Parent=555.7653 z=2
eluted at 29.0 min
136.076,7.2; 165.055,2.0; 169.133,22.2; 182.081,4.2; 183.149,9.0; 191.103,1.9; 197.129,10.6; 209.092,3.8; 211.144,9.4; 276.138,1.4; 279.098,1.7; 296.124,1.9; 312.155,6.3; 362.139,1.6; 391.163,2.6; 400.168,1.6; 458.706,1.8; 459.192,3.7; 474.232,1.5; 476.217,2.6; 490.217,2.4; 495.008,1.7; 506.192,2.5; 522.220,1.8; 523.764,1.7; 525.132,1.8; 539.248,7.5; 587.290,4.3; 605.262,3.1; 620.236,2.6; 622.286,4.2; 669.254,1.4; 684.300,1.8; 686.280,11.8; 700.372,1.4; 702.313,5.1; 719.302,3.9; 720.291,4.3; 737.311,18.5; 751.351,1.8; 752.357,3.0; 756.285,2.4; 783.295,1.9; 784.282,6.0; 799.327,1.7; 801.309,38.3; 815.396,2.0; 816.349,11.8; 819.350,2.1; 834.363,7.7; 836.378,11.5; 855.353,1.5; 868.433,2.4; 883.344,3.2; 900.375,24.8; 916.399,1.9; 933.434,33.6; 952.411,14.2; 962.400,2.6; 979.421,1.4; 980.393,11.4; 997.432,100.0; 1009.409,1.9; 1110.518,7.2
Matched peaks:
182.08: y1+
296.12: y2+
539.25: y4+
686.28: y5+
801.31: y6+
900.38: y7+
997.43: y8+
211.14: b2+
700.37: b6+
815.40: b7+
279.10: y2-NH3+
522.22: y4-NH3+
622.29: y5-CH4SO+
669.25: y5-NH3+
737.31: y6-CH4SO+
783.30: y6-H2O+
784.28: y6-NH3+
836.38: y7-CH4SO+
883.34: y7-NH3+
933.43: y8-CH4SO+
979.42: y8-H2O+
980.39: y8-NH3+
490.22: y8-H2O++
183.15: a2+
523.76: precursor-CH4SO++
1110.52: precursor+
169.13: PV-CO internal
197.13: PV internal
276.14: M[Oxidation]K internal
312.16: PVD internal
362.14: VDM[Oxidation] internal
391.16: DM[Oxidation]K internal
459.19: PVDM[Oxidation] internal
506.19: DM[Oxidation]KD internal
587.29: PVDM[Oxidation]K internal
702.31: PVDM[Oxidation]KD internal
136.08: immonium Y
First choice: IPVDM[Oxidation]KDNY
Assignment confidence: 99%
PTMs: oxidation on M5
Chemical formula: C48H75N11O17S
Calculated monoisotopic mass: 1109.5063 Da
Intensity explained: 81%
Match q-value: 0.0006
Residues the ladder does not order: none

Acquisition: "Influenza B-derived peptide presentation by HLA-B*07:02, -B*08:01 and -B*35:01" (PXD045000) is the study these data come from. Organism: Homo sapiens. There was no protease digestion in this experiment. Spectra were acquired on Q Exactive.